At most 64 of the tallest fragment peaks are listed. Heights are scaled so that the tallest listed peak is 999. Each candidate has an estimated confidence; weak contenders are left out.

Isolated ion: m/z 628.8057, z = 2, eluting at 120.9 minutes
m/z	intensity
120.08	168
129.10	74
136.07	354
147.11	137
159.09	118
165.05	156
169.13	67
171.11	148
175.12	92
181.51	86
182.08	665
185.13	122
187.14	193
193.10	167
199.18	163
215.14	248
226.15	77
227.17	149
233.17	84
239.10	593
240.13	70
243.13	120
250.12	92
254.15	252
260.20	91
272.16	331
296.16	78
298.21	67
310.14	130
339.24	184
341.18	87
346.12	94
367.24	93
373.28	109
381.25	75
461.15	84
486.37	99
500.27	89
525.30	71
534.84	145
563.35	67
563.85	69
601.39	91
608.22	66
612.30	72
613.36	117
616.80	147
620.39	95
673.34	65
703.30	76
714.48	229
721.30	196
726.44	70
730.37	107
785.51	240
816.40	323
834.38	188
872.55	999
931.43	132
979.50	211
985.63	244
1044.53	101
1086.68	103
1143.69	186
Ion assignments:
| m/z | ion |
|---|---|
| 182.08 | y(1) +Y |
| 239.10 | y(2) +G |
| 310.14 | y(3) +A |
| 721.30 | b(6) |
| 834.38 | b(7) +I |
| 703.30 | b(6)-H2O |
| 233.17 | a(2) |
| 346.12 | int SEE |
| 461.15 | int DSEE |
| 120.08 | imm. F |
| 136.07 | imm. Y |
Best hit: IFDSEEILAGY
How sure: very high
Lower-ranked matches: none
Formula: C58H85N11O20
Monoisotopic mass: 1255.5972 Da
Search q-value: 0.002
Protein match: Asparagine--tRNA ligase, cytoplasmic (NARS1, O43776)
Protein positions: 479-489
Taxon: Homo sapiens
Precursor neutral mass: 1255.597 Da
Specificity: one end was not made by the enzyme
Residues whose order the peaks leave open: I1-E6

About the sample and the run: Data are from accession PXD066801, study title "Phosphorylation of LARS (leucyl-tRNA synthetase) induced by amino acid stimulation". Taxon: Homo sapiens. The study asks which post-translational modifications leucyl-tRNA synthetase (LARS) acquires when cells are stimulated with amino acids, linked to its lysosomal, mTORC1-activating role. FLAG-tagged LARS expressed in HEK293T cells was affinity-purified after 24 h amino acid starvation or after 1 h amino acid restimulation, and the LARS gel band was analysed for phosphorylation. Cleavage enzyme: trypsin. What were the spectra measured on? Orbitrap Eclipse.